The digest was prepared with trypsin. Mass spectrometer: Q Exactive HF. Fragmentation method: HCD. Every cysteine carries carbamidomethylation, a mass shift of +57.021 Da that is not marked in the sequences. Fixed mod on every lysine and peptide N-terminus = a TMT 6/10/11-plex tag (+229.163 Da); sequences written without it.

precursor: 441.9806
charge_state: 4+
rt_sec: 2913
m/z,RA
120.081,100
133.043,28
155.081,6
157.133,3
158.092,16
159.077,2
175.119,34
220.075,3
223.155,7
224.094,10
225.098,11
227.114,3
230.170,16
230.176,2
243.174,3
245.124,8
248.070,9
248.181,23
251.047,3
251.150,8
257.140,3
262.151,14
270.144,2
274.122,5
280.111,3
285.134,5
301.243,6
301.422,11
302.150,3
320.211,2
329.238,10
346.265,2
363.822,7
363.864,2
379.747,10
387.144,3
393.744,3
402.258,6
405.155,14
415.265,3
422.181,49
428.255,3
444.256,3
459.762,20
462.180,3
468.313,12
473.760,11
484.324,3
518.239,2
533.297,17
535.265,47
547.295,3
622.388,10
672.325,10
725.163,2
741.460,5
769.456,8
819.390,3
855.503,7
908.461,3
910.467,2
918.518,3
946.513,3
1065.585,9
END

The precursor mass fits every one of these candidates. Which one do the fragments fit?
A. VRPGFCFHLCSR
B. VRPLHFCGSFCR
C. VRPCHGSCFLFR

Option A. Matched ions (b and y): 13 for A, 4 for B and 3 for C.

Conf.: 99%
Matched peaks:
| m/z | ion |
|---|---|
| 120.081 | F immonium |
| 133.043 | C(cam) immonium |
| 155.081 | int. PG |
| 158.092 | y1-NH3 |
| 175.119 | y1 |
| 220.075 | int. CS-CO |
| 223.155 | int. HL-CO |
| 230.170 | cleaved tag |
| 243.174 | b2^2 |
| 245.124 | y2-NH3 |
| 248.070 | int. CS |
| 251.150 | int. HL |
| 257.140 | int. FH-CO |
| 262.151 | y2 |
| 274.122 | int. LC |
| 285.134 | int. FH |
| 301.243 | a1 |
| 302.150 | int. PGF |
| 320.211 | b4^2 |
| 329.238 | b1 |
| 393.744 | b5^2 |
| 405.155 | y3-NH3 |
| 422.181 | y3 |
| 462.180 | int. PGFC |
| 468.313 | b2-NH3 |
| 473.760 | b6^2 |
| 518.239 | y4-NH3 |
| 535.265 | y4 |
| 547.295 | b7^2 |
| 622.388 | b4-NH3 |
| 672.325 | y5 |
| 769.456 | b5-NH3 |
| 819.390 | y6 |
| 918.518 | a6 |
| 946.513 | b6 |